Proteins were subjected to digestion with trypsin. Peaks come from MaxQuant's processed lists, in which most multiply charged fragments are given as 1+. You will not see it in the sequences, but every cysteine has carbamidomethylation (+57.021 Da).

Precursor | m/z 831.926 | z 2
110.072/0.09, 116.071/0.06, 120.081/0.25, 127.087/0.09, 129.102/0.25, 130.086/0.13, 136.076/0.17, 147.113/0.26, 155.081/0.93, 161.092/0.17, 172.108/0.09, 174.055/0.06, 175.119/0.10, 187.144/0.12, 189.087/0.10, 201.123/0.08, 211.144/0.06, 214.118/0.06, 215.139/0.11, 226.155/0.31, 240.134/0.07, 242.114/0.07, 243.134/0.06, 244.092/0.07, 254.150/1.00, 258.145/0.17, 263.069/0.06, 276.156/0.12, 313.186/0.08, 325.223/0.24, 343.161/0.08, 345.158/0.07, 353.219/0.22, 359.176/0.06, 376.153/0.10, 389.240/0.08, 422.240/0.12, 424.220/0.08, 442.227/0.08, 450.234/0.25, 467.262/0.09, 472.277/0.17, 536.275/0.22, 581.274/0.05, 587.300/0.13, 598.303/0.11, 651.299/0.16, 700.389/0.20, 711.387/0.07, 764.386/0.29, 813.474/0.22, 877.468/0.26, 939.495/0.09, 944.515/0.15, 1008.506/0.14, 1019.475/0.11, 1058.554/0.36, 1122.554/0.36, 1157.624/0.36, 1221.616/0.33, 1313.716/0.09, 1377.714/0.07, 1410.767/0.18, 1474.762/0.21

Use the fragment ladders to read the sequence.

At charge 2+, a precursor m/z of 831.926 gives a neutral mass of 1661.837 Da.

Stepping through the y ions from the C-terminus, beginning from water plus a proton (19.018):
y1 147.113: +128.095 = K
y2 276.156: +129.043 = E
y3 389.240: +113.084 = L/I
y4 536.275: +147.035 = M(+15.99)
y5 651.299: +115.024 = D
y6 764.386: +113.087 = L/I
y7 877.468: +113.082 = L/I
y8 1008.506: +131.038 = M
y9 1122.554: +114.048 = N
y10 1221.616: +99.062 = V
y? 1377.714: +156.098 = maybe R, or G + V; order not shown
y? 1474.762: +97.048 = P
Taking the last y ion from MH+ leaves 188.08 = maybe S + T; order not shown

b ladder (N-terminus first), start = proton (1.007):
b2 189.087: +188.080 = maybe G + M, or S + T; order not shown
b4 343.161: +154.074 = maybe G + P; order not shown
b5 442.227: +99.066 = V

Between the cleavages of b 343.161 and y 1377.714, by the precursor mass: 57.02 = G

Reading, N- to C-terminus: [188.080 Da]PGVVNMLLDM[Oxidation]LEK (unresolved stretches are given as masses). I and L are not distinguished.

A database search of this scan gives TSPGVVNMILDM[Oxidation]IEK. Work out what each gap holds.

188.080 Da is TS, whose residues add up to 188.080.
The peptide's calculated mass is 1661.837 Da.

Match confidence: 0.99
Peak assignments:
y1-H2O	129.102
y1-NH3	130.086
y1	147.113
a2	161.092
b2	189.087
internal SPG	242.114
internal PGV	254.150
a3	258.145
y2	276.156
internal VVN	313.186
b4	343.161
internal VNM	345.158
internal PGVV	353.219
internal NMI	359.176
internal LDM[Oxidation]	376.153
y3	389.240
b5-H2O	424.220
b5	442.227
internal PGVVN	467.262
y4-CH4SO	472.277
y4	536.275
y5-CH4SO	587.300
internal PGVVNM	598.303
y5	651.299
y6-CH4SO	700.389
y6	764.386
y7-CH4SO	813.474
y7	877.468
y8-CH4SO	944.515
y8	1008.506
y9-CH4SO	1058.554
y9	1122.554
y10-CH4SO	1157.624
y10	1221.616
y12-CH4SO	1313.716
y12	1377.714
y13-CH4SO	1410.767
y13	1474.762